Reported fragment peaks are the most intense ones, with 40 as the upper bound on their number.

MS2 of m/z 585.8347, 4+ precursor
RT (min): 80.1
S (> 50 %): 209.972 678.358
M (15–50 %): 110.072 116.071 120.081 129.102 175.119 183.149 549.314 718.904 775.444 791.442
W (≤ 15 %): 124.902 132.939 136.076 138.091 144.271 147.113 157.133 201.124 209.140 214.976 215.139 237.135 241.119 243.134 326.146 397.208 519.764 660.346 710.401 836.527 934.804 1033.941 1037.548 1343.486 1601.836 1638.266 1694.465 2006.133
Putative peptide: KILVVDDEKPIADILEFNLR (90%)
Molecular formula: C107H178N26O32
Theoretical neutral mass: 2339.3100 Da
Share of listed intensity explained: 36%
Cleavages seen: 5 of 19
Source protein: Transcriptional regulatory protein WalR (walR, P37478)
Organism: Bacillus subtilis
Measured neutral mass: 2339.310 Da
Stretches of unproven order: K1-D13, F17-L19
Fragment annotation: immonium F 120.081 | y1 175.119 | PIAD internal 397.208 | y4 549.314 | y5-H2O 660.346 | y5 678.358 | b13^2 718.904 | b14^2 775.444 | y6 791.442

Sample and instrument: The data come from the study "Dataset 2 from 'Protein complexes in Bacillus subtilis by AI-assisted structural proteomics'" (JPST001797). Taxonomy: Bacillus subtilis subsp. subtilis str. 168. The proteins underwent trypsin digestion. MS used: Q Exactive HF.